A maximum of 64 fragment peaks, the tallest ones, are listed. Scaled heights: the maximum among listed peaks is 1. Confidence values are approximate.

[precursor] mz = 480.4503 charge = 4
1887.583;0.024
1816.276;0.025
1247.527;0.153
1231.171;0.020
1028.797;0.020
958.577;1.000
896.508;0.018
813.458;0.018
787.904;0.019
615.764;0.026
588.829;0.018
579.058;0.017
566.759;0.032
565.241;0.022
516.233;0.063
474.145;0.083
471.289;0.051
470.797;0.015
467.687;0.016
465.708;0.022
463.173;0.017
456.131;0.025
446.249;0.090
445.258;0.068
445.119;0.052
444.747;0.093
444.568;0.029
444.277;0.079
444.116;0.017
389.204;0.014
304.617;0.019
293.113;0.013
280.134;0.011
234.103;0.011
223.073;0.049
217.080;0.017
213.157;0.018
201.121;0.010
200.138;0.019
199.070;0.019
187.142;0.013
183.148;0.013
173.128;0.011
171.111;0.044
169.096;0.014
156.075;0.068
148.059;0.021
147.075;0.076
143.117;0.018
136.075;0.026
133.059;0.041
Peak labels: y1 +H (156.075); y5 (565.241); y8++ +IDH (465.708); y9++ +T (516.233); y10++ +T (566.759); y11 +D (1247.527); b4 (474.145); y11-NH3++ (615.764); b4-H2O (456.131)
Likeliest peptide: QDDDPTDTTIDHTGHNH
Assignment confidence: fairly high
Modified residues: none | Intensity explained: 18% | Backbone bonds with an ion: 7 of 16 | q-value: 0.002 | Observed mass: 1917.772 Da

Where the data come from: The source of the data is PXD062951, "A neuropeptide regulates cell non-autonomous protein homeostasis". Sample origin: Caenorhabditis elegans. The study asks how activating the endoplasmic reticulum unfolded protein response in glia signals to peripheral tissues in C. elegans, and which neuropeptides are involved. Endogenous neuropeptides were profiled in day 2 adult worms from different strains, with ten replicates per strain, alongside genetic screens that pointed to FLP-17. Recorded for this sample: material: whole worms (adult hermaphrodites); time: day 2 of adulthood; medium: liquid culture with E. coli OP50; extract: methanol/water/acetic acid peptide extract, delipidated, size-excluded, C18 desalted. The experiment did not involve protease digestion of the sample. Acquisition was done on Q Exactive.